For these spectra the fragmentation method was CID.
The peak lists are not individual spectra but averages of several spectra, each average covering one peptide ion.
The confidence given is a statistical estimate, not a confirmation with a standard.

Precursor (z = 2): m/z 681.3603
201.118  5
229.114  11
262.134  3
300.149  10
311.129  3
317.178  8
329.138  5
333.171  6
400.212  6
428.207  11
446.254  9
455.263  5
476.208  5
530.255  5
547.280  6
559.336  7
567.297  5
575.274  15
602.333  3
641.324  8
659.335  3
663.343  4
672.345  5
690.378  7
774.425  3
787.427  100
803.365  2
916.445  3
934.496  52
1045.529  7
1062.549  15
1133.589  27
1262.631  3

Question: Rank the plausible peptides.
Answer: {"VEAQFPMLLADK": 0.99}

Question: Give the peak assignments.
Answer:
201.118: a2
229.114: b2
262.134: y2
300.149: b3
311.129: int. EAQ-H2O
329.138: int. EAQ
333.171: y3
400.212: a4
428.207: b4
446.254: y4
455.263: int. PMLL
476.208: int. EAQF
547.280: a5
559.336: y5
567.297: y10++
575.274: b5
641.324: int. PMLLAD
690.378: y6
787.427: y7
803.365: b7
916.445: b8
934.496: y8
1045.529: y9-NH3
1062.549: y9
1133.589: y10
1262.631: y11

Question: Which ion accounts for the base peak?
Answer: The annotation at m/z 787.427 is y7, which stands for the last 7 residues (PMLLADK), charge 1+.